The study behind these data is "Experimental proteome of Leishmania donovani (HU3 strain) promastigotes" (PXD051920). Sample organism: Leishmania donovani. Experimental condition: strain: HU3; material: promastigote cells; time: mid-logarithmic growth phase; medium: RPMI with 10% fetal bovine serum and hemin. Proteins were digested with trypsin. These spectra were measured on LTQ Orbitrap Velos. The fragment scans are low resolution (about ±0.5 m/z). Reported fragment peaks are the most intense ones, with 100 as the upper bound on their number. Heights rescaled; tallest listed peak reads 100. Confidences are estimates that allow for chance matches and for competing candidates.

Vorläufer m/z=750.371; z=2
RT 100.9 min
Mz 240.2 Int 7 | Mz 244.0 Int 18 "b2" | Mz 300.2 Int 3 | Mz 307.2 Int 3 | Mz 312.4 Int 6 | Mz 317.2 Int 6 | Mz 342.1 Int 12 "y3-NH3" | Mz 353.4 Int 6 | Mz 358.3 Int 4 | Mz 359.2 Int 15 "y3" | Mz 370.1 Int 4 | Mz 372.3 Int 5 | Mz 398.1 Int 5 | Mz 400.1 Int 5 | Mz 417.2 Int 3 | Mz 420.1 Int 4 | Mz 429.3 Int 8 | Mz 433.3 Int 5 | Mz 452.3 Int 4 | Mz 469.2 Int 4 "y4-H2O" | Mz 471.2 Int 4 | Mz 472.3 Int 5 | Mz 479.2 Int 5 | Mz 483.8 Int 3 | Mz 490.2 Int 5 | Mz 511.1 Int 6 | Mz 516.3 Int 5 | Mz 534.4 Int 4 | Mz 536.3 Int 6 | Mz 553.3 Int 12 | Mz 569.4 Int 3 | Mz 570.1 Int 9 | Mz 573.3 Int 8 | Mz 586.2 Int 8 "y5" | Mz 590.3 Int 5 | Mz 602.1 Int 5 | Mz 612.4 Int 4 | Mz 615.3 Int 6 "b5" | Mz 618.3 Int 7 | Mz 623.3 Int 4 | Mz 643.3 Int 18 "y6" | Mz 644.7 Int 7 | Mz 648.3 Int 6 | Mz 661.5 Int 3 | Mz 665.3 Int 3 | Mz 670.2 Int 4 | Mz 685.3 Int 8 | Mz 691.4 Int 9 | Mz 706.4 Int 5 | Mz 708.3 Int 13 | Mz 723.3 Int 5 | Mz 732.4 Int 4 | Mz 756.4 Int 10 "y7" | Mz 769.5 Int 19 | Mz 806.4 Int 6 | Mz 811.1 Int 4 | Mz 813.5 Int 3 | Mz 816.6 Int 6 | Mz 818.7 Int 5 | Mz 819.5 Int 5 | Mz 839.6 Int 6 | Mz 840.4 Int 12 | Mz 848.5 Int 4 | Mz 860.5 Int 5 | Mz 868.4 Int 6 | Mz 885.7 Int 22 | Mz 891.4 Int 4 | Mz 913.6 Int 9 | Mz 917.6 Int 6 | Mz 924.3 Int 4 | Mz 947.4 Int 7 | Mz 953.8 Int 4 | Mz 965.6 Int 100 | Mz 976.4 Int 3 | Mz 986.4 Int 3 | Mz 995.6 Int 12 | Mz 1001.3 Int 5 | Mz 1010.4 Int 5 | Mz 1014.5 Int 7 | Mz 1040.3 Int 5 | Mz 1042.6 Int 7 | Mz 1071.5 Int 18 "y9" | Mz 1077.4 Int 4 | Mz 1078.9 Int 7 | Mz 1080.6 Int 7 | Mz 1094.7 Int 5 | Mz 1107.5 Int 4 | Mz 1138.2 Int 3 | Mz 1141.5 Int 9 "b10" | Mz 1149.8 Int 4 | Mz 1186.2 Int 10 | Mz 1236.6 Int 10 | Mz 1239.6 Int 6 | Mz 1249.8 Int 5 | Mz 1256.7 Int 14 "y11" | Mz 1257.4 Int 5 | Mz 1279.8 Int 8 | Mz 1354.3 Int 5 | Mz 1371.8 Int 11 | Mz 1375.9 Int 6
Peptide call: NEANWELGVQDPK (90%)
Modified residues: none
Theoretical neutral mass: 1498.7052 Da
Source protein: Nucleolar protein 56 (CGC20_36000, A0A3S5H6F4)
Location: 92-104
Organism: Leishmania donovani
Neutral mass: 1498.727 Da
Residues whose order the peaks leave open: N1-E2, A3-N4, V9-Q10, D11-K13